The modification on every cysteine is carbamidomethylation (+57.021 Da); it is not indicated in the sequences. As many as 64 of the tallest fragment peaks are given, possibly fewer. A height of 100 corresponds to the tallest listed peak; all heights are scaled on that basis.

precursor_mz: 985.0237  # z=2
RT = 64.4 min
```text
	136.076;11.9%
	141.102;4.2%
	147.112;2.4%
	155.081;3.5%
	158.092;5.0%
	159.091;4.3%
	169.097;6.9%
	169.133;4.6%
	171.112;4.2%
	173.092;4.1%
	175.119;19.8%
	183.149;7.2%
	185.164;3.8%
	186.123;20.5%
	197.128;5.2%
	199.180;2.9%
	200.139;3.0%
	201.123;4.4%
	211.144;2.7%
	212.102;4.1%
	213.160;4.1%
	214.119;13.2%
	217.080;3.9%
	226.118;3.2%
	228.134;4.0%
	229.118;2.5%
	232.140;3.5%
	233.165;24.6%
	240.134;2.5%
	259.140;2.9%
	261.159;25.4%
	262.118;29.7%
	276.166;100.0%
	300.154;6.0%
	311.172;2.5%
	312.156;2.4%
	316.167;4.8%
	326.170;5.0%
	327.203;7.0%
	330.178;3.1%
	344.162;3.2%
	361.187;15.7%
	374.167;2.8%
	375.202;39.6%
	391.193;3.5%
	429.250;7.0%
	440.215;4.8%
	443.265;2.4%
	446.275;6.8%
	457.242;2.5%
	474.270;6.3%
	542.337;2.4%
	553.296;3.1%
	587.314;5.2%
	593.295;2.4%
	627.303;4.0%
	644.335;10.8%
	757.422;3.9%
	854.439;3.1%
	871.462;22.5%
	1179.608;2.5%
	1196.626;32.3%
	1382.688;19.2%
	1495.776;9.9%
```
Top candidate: IFNVLGEPIDNLGPVDTR
How sure: almost certain
PTMs: none | Monoisotopic mass: 1968.0316 Da | Error: +0.6 ppm | Backbone bonds with an ion: 12 of 17 | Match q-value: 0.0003 | Order taken from the database: I1-F2, G6-E7, P8-D10, P14-V15
Assigned peaks: 276.17 -> y2, 375.20 -> b3, 1196.63 -> y11, 262.12 -> internal FN, 261.16 -> b2, 233.17 -> a2, 871.46 -> y8, 186.12 -> internal NV-28, 175.12 -> y1, 1382.69 -> y13, 361.19 -> internal FNV, 214.12 -> internal NV, 644.34 -> y6, 1495.78 -> y14, 183.15 -> internal PI-28, 327.20 -> internal NVL, 446.28 -> a4, 474.27 -> b4, 300.15 -> internal LGE, 587.31 -> y5, 197.13 -> internal PV, 326.17 -> internal PID, 158.09 -> y1-17, 440.22 -> internal PIDN, 169.13 -> internal PV-28, 201.12 -> internal ID-28, 171.11 -> internal LG, 213.16 -> internal VL, 627.30 -> y6-17, 228.13 -> internal NL, 217.08 -> internal DT, 757.42 -> y7, 185.16 -> internal VL-28, 391.19 -> y3, 155.08 -> internal GP, 854.44 -> y8-17, 553.30 -> internal PIDNL, 200.14 -> internal NL-28, 259.14 -> y2-17, 374.17 -> y3-17, 211.14 -> internal PI, 229.12 -> internal ID, 1179.61 -> y11-17, 457.24 -> b4-17, 312.16 -> internal PVD

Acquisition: Proteins were digested with trypsin. The fragments were produced by HCD.